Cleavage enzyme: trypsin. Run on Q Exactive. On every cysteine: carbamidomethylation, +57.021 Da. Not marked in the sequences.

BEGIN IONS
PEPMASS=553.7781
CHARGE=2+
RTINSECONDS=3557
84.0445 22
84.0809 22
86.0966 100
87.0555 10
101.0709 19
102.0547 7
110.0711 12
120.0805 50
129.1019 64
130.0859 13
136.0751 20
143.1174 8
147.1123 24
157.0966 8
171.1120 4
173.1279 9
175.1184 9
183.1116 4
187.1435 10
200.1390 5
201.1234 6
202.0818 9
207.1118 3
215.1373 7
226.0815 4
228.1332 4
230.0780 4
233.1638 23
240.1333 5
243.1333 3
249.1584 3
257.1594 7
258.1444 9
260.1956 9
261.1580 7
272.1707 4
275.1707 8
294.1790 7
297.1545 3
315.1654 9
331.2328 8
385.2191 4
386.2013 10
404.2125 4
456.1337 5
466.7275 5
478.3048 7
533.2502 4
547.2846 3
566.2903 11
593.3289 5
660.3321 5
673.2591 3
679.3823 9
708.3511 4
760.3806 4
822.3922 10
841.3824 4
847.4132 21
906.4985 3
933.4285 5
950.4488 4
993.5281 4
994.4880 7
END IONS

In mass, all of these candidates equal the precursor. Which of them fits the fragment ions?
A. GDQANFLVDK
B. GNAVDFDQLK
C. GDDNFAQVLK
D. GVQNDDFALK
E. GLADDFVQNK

GVQNDDFALK, labeled D.

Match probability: 99%
What each peak is:
84.0445	imm Q-NH3
84.0809	imm K-NH3
86.0966	imm L/I
87.0555	imm N
101.0709	imm Q
120.0805	imm F
129.1019	a2
130.0859	y1-NH3
147.1123	y1
157.0966	b2
200.1390	int. VQ-CO
202.0818	int. ND-CO
228.1332	int. VQ
230.0780	int. ND
257.1594	a3
260.1956	y2
331.2328	y3
466.7275	y8-H2O++
478.3048	y4
593.3289	y5
708.3511	y6
822.3922	y7
933.4285	y8-NH3
950.4488	y8